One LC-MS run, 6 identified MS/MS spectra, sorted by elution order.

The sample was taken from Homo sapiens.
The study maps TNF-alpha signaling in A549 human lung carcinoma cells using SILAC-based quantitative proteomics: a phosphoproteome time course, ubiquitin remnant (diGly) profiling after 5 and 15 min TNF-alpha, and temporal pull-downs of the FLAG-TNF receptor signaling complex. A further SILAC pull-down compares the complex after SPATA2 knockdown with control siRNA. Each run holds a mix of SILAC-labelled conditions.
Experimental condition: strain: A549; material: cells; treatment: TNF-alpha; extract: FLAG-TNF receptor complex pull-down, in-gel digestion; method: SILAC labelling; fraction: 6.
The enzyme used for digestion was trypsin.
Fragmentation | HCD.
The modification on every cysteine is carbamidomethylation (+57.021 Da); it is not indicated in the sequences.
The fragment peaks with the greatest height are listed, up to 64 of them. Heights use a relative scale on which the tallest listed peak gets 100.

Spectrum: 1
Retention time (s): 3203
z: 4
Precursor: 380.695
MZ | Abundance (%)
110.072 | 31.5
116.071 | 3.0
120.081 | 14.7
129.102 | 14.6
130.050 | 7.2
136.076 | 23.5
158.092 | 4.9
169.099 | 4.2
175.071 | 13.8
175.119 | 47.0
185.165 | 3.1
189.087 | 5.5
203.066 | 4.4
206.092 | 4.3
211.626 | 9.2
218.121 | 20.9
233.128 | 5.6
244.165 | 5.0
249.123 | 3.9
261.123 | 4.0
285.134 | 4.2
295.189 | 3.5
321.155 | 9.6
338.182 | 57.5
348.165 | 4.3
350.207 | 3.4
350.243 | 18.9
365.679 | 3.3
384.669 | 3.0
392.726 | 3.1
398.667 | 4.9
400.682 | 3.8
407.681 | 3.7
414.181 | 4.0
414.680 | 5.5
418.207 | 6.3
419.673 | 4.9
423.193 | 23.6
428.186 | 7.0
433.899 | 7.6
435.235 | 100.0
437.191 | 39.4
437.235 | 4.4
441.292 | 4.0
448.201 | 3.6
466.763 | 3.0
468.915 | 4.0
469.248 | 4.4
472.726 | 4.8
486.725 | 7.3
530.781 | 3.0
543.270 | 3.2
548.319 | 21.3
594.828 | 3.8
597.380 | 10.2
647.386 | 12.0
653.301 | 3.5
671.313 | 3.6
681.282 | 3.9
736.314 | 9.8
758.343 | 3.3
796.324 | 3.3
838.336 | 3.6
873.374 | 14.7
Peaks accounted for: {"175.12": "y_1 +R", "338.18": "y_2 +Y", "435.24": "y_3 +P", "218.12": "y_3^2+", "548.32": "y_4 +L", "647.39": "y_5 +V", "392.73": "y_6^2+ +H", "530.78": "y_8^2+ +EF", "594.83": "y_9^2+ +K", "468.92": "y_11^3+ +SE", "203.07": "b_2 +DS", "736.31": "b_6", "873.37": "b_7 +H", "437.19": "b_7^2+", "486.73": "b_8^2+ +V", "543.27": "b_9^2+ +L", "158.09": "y_1-17", "321.16": "y_2-17", "418.21": "y_3-17", "428.19": "b_7-18^2+", "175.07": "a_2", "233.13": "int(PY-28)", "261.12": "int(PY)", "285.13": "int(FH)", "414.18": "int(EFH)", "110.07": "Imm-H", "120.08": "Imm-F", "136.08": "Imm-Y", "469.25": "y_11^3+ isotope"}
Sequences that fit:
#1 DSEKEFHVLPYR - 99%
Bonds covered: 10 of 11
Taxon: Homo sapiens
Stretches of unproven order: E5-F6

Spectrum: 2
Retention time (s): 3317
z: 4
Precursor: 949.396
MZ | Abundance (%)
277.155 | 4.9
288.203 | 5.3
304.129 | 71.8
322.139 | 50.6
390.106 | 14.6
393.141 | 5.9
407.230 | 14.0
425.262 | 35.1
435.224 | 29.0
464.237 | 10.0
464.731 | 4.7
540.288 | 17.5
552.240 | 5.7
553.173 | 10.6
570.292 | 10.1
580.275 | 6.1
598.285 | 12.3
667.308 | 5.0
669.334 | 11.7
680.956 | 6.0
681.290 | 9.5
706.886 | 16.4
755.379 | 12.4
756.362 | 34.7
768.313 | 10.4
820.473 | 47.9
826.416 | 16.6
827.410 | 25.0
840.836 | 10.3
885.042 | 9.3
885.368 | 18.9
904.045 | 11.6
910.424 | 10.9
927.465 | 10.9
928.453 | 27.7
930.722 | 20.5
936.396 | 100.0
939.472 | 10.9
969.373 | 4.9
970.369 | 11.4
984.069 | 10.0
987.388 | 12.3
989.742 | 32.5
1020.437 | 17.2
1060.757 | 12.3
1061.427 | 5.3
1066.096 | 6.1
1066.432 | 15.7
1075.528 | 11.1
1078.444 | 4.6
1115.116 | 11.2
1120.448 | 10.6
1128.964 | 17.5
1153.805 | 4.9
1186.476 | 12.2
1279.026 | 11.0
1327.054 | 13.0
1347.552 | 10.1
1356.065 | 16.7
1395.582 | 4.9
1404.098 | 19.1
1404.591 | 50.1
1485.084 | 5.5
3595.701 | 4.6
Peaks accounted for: {"288.20": "y_2 +LR", "425.26": "y_3 +H", "540.29": "y_4 +N(deam)", "669.33": "y_5 +E", "756.36": "y_6 +S", "827.41": "y_7 +A", "928.45": "y_8 +T", "464.73": "y_8^2+", "1075.53": "y_9 +F", "680.96": "y_17^3+", "1078.44": "y_18^2+ +D", "1128.96": "y_19^2+ +T", "1186.48": "y_20^2+ +D", "1279.03": "y_22^2+ +GQ", "885.37": "y_23^3+ +P", "1356.07": "y_24^2+ +G", "1404.59": "y_25^2+ +P", "1066.43": "y_28^3+ +NDC", "322.14": "b_3 +GTY", "435.22": "b_4 +L", "598.29": "b_5 +Y", "987.39": "b_8 +NDC", "910.42": "y_8-18", "1120.45": "y_19-17^2+", "1347.55": "y_24-17^2+", "1395.58": "y_25-18^2+", "304.13": "b_3-18", "580.28": "b_5-18", "969.37": "b_8-18", "970.37": "b_8-17", "407.23": "a_4", "570.29": "a_5", "277.16": "int(YL)", "390.11": "int(NDC)", "393.14": "int(YND)", "552.24": "int(PGPGQD)", "553.17": "int(YNDC)", "681.29": "y_17^3+ isotope"}
Sequences that fit:
#1 GTYLYNDCPGPGQDTDCRECESGSFTASEN(deam)HLR - 99%
Bonds covered: 19 of 32
Taxon: Homo sapiens
Stretches of unproven order: G1-Y3, N6-C8, G12-Q13, C17-S24, L32-R33

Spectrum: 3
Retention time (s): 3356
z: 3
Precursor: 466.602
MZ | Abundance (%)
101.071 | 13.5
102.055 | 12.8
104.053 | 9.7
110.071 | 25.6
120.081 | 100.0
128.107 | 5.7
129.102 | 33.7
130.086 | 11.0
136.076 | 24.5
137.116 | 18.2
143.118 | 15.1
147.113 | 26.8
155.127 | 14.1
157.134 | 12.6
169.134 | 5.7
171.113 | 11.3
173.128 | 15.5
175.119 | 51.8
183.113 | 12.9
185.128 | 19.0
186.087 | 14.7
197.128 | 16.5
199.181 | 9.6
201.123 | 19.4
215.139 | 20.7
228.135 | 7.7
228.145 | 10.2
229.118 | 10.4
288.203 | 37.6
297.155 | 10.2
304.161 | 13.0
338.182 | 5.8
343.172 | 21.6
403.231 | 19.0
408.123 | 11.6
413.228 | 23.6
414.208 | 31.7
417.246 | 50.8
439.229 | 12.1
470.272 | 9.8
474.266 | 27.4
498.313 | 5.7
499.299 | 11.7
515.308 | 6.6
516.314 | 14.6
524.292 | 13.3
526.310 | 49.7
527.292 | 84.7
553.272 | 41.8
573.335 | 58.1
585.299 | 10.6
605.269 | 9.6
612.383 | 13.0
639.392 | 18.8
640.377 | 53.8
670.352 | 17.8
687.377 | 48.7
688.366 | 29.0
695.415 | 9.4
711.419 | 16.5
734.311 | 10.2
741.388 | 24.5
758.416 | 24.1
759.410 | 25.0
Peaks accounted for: {"175.12": "y_1 +R", "288.20": "y_2 +L", "417.25": "y_3 +E", "516.31": "y_4 +V", "573.34": "y_5 +G", "687.38": "y_6 +N", "758.42": "y_7 +A", "228.15": "b_2 +RA", "343.17": "b_3 +N(deam)", "414.21": "b_4 +A", "527.29": "b_5 +L", "640.38": "b_6 +L", "711.42": "b_7 +A", "413.23": "b_8^2+ +N", "670.35": "y_6-17", "741.39": "y_7-17", "499.30": "a_5", "612.38": "a_6", "157.13": "int(AL-28)", "185.13": "int(AL)", "186.09": "int(AN)", "201.12": "int(VE-28)", "229.12": "int(VE)", "102.06": "Imm-E"}
Sequences that fit:
#1 RAN(deam)ALLANGVELR - 99%
Bonds covered: 11 of 12
Taxon: Homo sapiens
Stretches of unproven order: R1-A2

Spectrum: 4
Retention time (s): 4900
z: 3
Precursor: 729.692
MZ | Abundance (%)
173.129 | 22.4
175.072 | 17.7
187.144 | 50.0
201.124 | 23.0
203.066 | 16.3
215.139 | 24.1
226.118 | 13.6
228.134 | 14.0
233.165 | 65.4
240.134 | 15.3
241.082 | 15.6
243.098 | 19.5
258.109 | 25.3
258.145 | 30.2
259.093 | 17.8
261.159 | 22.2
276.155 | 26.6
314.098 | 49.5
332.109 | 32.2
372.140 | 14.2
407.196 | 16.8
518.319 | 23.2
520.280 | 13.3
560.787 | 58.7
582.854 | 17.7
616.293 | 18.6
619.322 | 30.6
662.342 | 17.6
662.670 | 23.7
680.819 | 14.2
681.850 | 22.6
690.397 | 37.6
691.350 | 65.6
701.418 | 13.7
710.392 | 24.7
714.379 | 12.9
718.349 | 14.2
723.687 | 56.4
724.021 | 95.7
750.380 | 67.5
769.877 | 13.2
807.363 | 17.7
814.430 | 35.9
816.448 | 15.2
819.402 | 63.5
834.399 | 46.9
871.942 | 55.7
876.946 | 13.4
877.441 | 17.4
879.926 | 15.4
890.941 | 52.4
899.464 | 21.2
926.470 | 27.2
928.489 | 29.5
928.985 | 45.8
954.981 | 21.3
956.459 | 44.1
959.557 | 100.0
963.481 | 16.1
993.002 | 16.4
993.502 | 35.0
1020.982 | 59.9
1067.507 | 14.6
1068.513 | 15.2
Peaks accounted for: {"276.16": "y_2 +EK", "407.20": "y_3 +M", "520.28": "y_4 +I", "877.44": "y_7 +VEE", "560.79": "y_9^2+ +SR", "681.85": "y_11^2+ +LE", "750.38": "y_12^2+ +H", "814.43": "y_13^2+ +K", "871.94": "y_14^2+ +D", "928.49": "y_15^2+ +L", "619.32": "y_15^3+", "993.00": "y_16^2+ +E", "662.34": "y_16^3+", "691.35": "y_17^3+ +S", "203.07": "b_2 +DS", "332.11": "b_3 +E", "1067.51": "b_9", "769.88": "b_13^2+", "834.40": "b_14^2+ +E", "890.94": "b_15^2+ +I", "956.46": "b_16^2+ +M", "1020.98": "b_17^2+ +E", "258.15": "y_2-18", "314.10": "b_3-18", "807.36": "b_7-18", "175.07": "a_2", "723.69": "prec-18^3+", "724.02": "prec-17^3+", "241.08": "int(EE-18)", "259.09": "int(EE)", "928.99": "y_15^2+ isotope", "993.50": "y_16^2+ isotope", "1068.51": "b_9 isotope"}
Sequences that fit:
#1 DSELDKHLESRVEEIMEK - 99%
Bonds covered: 14 of 17
Taxon: Homo sapiens
Stretches of unproven order: L8-E9, S10-R11, V12-E13

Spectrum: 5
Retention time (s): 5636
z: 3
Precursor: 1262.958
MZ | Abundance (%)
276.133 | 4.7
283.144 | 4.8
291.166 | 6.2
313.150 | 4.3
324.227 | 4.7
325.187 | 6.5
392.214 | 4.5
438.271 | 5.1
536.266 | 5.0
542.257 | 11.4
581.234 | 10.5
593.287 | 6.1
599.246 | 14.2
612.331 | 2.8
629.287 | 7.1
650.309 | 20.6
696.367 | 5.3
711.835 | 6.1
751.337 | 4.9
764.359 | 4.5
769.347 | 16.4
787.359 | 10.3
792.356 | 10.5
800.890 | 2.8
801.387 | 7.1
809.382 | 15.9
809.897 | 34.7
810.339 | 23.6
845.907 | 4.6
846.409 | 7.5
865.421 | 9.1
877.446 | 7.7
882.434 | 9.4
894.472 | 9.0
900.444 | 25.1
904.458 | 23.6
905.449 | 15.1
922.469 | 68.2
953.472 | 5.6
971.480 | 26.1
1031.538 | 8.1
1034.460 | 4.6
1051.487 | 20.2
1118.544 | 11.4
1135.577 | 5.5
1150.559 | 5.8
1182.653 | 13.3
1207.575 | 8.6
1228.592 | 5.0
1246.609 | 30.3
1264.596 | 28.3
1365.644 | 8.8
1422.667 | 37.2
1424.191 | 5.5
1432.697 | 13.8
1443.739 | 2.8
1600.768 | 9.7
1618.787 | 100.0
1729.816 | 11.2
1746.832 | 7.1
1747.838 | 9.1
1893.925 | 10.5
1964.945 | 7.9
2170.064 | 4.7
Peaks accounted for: {"291.17": "y_3 +GSK", "392.21": "y_4 +T", "536.27": "y_6 +GS", "593.29": "y_7 +G", "650.31": "y_8 +G", "810.34": "y_9 +C", "1051.49": "y_11 +QL", "1150.56": "y_12 +V", "1207.58": "y_13 +G", "1264.60": "y_14 +G", "1365.64": "y_15 +T", "1422.67": "y_16 +G", "711.84": "y_16^2+", "1618.79": "y_18 +PV", "809.90": "y_18^2+", "1746.83": "y_19 +Q", "1893.93": "y_20 +F", "1964.95": "y_21 +A", "1432.70": "y_31^2+", "599.25": "b_5", "809.38": "b_7 +PI", "922.47": "b_8 +I", "1034.46": "y_11-17", "1600.77": "y_18-18", "800.89": "y_18-18^2+", "801.39": "y_18-17^2+", "1729.82": "y_19-17", "1424.19": "y_31-17^2+", "581.23": "b_5-18", "792.36": "b_7-17", "904.46": "b_8-18", "905.45": "b_8-17", "283.14": "a_2", "894.47": "a_8", "276.13": "int(FQ)", "313.15": "int(PSQ)", "324.23": "int(PII)", "325.19": "int(NPI)", "438.27": "int(NPII)", "542.26": "int(PSQSAA)", "1747.84": "y_19 isotope"}
Sequences that fit:
#1 YFSSNPIIPSQSAASSAIAFQPVGTGGVQLCGGGSTGSK with an M+1 precursor - 90%
Bonds covered: 19 of 38
Taxon: Homo sapiens
Stretches of unproven order: Y1-N5, P6-I7, P9-I18, P22-V23, Q29-L30, G34-S35, G37-K39

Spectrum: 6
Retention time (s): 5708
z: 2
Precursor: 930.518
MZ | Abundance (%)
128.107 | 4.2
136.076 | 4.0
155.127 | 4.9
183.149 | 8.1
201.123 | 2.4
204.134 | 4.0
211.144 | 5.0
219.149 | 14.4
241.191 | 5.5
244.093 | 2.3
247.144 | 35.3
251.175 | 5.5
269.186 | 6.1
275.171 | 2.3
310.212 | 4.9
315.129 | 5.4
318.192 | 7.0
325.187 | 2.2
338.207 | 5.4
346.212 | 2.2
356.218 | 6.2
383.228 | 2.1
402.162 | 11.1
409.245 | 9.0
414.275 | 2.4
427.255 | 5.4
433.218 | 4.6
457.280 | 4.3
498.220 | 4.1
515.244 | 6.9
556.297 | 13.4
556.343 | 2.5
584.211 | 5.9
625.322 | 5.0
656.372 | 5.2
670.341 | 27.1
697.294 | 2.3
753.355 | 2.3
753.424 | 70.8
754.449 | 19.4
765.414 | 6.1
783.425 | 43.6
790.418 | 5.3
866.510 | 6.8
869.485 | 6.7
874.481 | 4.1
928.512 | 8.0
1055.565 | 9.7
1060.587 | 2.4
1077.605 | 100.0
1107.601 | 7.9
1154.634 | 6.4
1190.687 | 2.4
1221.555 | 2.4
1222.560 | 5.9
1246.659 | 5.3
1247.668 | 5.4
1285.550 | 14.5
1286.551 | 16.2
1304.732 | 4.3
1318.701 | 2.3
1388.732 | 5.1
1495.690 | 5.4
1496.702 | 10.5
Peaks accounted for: {"204.13": "y_2 +GK", "275.17": "y_3 +A", "656.37": "y_8", "753.42": "y_9 +P", "866.51": "y_10 +L", "1077.61": "y_12 +PN", "1190.69": "y_13 +I", "1304.73": "y_14 +N", "269.19": "b_2 +(ac)-IL", "356.22": "b_3 +S", "427.26": "b_4 +A", "556.30": "b_5 +E", "670.34": "b_6 +N", "783.43": "b_7 +I", "1107.60": "b_10 +PNL", "1060.59": "y_12-17", "251.18": "b_2-18", "338.21": "b_3-18", "409.25": "b_4-18", "765.41": "b_7-18", "128.11": "a_1", "241.19": "a_2", "183.15": "int(IP-28)", "201.12": "int(LS)", "211.14": "int(IP)", "244.09": "int(EN)", "315.13": "int(AEN)", "325.19": "int(NIP)", "402.16": "int(SAEN)"}
Sequences that fit:
#1 (ac)-ILSAENIPNLPPGGGLAGK - 99%
Bonds covered: 11 of 18
Taxon: Homo sapiens
Stretches of unproven order: I1-L2, P8-N9, P12-L16, G18-K19